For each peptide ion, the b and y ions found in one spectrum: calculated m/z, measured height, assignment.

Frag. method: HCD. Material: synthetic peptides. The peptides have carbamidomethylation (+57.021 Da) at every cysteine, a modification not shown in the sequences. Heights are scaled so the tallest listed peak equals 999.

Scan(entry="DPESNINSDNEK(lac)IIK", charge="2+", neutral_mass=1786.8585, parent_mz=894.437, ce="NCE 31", moz=[147.113, 213.087, 260.197, 342.130, 373.281, 429.162, 543.205, 573.397, 656.289, 702.440, 770.332, 816.483, 836.923, 857.364, 931.509, 972.391, 1018.542, 1132.584, 1245.668, 1359.711, 1415.592, 1446.743, 1528.676], relInt=[495, 677, 465, 999, 323, 345, 559, 216, 281, 116, 69, 365, 163, 89, 247, 38, 401, 837, 226, 189, 37, 317, 16], ann=["y1", "b2", "y2", "b3", "y3", "b4", "b5", "y4", "b6", "y5", "b7", "y6", "y14^2", "b8", "y7", "b9", "y8", "y9", "y10", "y11", "b12", "y12", "b13"])

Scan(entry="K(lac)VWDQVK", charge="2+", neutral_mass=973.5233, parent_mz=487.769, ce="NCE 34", moz=[147.113, 246.181, 300.192, 374.240, 486.271, 489.267, 601.298, 675.346, 729.357, 774.414], relInt=[232, 92, 165, 141, 54, 207, 45, 999, 29, 319], ann=["y1", "y2", "b2", "y3", "b3", "y4", "b4", "y5", "b5", "y6"])

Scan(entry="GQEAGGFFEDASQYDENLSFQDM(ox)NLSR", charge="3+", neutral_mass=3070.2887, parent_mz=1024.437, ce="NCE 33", moz=[175.119, 186.087, 262.151, 315.130, 375.235, 489.278, 636.313, 647.278, 751.340, 794.347, 879.399, 1026.467, 1113.499, 1340.626, 1584.696], relInt=[623, 722, 637, 575, 181, 300, 308, 114, 641, 152, 547, 549, 999, 203, 158], ann=["y1", "b2", "y2", "b3", "y3", "y4", "y5", "b7", "y6", "b8", "y7", "y8", "y9", "y11", "y13"])

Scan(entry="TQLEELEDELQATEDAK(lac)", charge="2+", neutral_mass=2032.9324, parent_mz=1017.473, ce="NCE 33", moz=[230.114, 343.198, 472.240, 534.241, 601.283, 635.288, 706.325, 714.367, 834.384, 843.409, 947.468, 958.436, 1076.511, 1191.538, 1320.580, 1433.664, 1562.707, 1691.749, 1804.833], relInt=[999, 247, 115, 130, 61, 252, 320, 58, 128, 19, 156, 37, 132, 261, 284, 161, 133, 90, 60], ann=["b2", "b3", "b4", "y4", "b5", "y5", "y6", "b6", "y7", "b7", "y8", "b8", "y9", "y10", "y11", "y12", "y13", "y14", "y15"])

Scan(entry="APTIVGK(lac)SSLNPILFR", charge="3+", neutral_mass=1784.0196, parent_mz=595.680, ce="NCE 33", moz=[169.097, 175.119, 270.145, 322.187, 323.208, 370.221, 380.229, 383.229, 435.271, 482.297, 539.319, 548.355, 645.408, 739.435, 758.448, 759.451, 826.467, 872.535, 913.499, 959.567, 1026.583, 1046.599], relInt=[73, 241, 157, 114, 190, 179, 18, 115, 263, 225, 36, 186, 999, 95, 62, 376, 43, 59, 32, 34, 23, 67], ann=["b2", "y1", "b3", "y2", "y5^2", "b7^2", "y6^2", "b4", "y3", "b5", "b6", "y4", "y5", "b7", "y13^2", "y6", "b8", "y7", "b9", "y8", "b10", "y9"])